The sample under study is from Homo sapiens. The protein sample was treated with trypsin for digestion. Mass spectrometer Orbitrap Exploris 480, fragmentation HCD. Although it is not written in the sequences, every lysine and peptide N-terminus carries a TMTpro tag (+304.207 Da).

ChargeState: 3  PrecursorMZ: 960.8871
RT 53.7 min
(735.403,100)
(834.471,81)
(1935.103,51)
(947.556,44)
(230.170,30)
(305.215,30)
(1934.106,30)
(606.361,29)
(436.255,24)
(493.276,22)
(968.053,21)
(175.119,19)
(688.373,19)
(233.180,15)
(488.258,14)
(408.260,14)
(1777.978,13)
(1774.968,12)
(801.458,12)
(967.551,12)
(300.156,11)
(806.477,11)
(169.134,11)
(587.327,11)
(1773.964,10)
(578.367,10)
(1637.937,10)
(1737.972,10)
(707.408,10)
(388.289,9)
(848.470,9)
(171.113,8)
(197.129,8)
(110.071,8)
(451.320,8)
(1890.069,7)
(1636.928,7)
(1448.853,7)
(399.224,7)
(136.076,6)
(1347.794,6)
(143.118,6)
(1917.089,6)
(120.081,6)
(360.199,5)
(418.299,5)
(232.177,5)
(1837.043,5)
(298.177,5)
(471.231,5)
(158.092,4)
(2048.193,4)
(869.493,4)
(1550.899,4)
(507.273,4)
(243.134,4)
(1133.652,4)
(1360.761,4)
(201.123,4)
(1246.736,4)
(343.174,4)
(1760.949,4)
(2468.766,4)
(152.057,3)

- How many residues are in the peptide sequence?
  21 residues.

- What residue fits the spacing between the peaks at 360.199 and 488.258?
  The residue mass of glutamine (Q) is 128.059, which matches the gap of 128.059.

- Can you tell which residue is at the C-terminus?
  Arginine (R)

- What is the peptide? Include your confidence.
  {"MGLEVIPVTSTTNKITVQQGR": "99%"}

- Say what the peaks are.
  175.119,y1
360.199,y3
488.258,y4
587.327,y5
688.373,y6
801.458,y7
1347.794,y9
1448.853,y10
1636.928,y12
1737.972,y13
869.493,y13 2+
1837.043,y14
1934.106,y15
967.551,y15 2+
436.255,b1
493.276,b2
606.361,b3
735.403,b4
834.471,b5
947.556,b6
158.092,y1-NH3
343.174,y3-NH3
471.231,y4-NH3
1917.089,y15-NH3
408.260,a1
578.367,a3
707.408,a4
806.477,a5
143.118,internal-GL-CO
169.134,internal-PV-CO
171.113,internal-GL
197.129,internal-PV
201.123,internal-VT
243.134,internal-LE
298.177,internal-PVT
300.156,internal-GLE
399.224,internal-GLEV
305.215,tag ion
968.053,y15 2+ isotope
1637.937,y12 isotope
1935.103,y15 isotope